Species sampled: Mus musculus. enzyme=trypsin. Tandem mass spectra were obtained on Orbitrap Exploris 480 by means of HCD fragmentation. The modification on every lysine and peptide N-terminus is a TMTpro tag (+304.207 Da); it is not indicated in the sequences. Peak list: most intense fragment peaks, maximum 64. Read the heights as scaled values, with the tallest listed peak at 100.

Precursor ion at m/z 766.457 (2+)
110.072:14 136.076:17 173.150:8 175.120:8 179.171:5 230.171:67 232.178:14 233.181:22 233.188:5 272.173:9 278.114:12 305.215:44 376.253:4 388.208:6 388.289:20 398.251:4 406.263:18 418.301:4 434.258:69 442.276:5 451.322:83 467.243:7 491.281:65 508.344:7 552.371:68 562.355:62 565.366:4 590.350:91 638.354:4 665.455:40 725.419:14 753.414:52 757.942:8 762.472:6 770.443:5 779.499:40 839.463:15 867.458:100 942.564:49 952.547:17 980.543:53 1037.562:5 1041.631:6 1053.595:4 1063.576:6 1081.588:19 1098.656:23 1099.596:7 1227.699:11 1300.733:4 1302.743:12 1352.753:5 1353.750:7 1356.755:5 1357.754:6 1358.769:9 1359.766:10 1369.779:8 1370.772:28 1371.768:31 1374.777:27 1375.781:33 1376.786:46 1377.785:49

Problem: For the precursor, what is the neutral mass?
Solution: 1530.899 Da [(m/z − 1.00728) × 2].

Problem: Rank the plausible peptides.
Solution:
#1 EGVYNLTK, probability 0.99

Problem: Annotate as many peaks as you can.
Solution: 451.322 (y_1), 552.371 (y_2), 665.455 (y_3), 779.499 (y_4), 942.564 (y_5), 1041.631 (y_6), 1098.656 (y_7), 434.258 (b_1), 491.281 (b_2), 590.350 (b_3), 753.414 (b_4), 867.458 (b_5), 980.543 (b_6), 1081.588 (b_7), 762.472 (y_4-NH3), 1063.576 (b_7-H2O), 406.263 (a_1), 562.355 (a_3), 725.419 (a_4), 839.463 (a_5), 952.547 (a_6), 1053.595 (a_7), 757.942 (parent-NH3²⁺), 278.114 (int. YN), 136.076 (imm. Y), 305.215 (cleaved tag)

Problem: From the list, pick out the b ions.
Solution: b1, b2, b3, b4, b5, b6 and b7.

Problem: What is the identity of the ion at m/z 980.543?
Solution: The peak at m/z 980.543 is b_6: the first 6 residues (EGVYNL), charge 1+.

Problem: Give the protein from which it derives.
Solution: Peroxisomal trans-2-enoyl-CoA reductase (Pecr, Q99MZ7), residues 176 to 183.

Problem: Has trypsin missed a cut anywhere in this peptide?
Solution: The peptide contains none.